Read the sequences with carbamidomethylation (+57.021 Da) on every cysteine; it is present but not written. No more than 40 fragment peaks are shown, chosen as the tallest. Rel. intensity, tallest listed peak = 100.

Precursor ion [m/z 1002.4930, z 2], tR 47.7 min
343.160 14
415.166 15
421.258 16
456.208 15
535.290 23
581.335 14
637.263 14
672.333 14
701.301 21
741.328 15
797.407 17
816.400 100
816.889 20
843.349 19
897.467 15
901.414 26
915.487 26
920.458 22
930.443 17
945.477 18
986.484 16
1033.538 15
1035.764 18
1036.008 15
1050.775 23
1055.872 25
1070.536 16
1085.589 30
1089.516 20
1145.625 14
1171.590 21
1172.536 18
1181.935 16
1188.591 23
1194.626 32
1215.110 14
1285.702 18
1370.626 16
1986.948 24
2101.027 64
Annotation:
  701.301 b7-H2O+
  816.400 y7+
  897.467 y8-H2O+
  901.414 b9-H2O+
  915.487 y8+
  1085.589 y10+
  1089.516 b11+
  1188.591 b12+
  1285.702 y12+
Peptide candidates:
1) SATEMAQSIGLVPQMIDGR	0.60
2) something else	0.40
Neutral mass: 2002.971 Da

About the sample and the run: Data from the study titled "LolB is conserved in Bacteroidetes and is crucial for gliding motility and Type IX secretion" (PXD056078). The sample was sourced from Flavobacterium johnsoniae. Digestion was done with trypsin. Instrument | timsTOF Pro.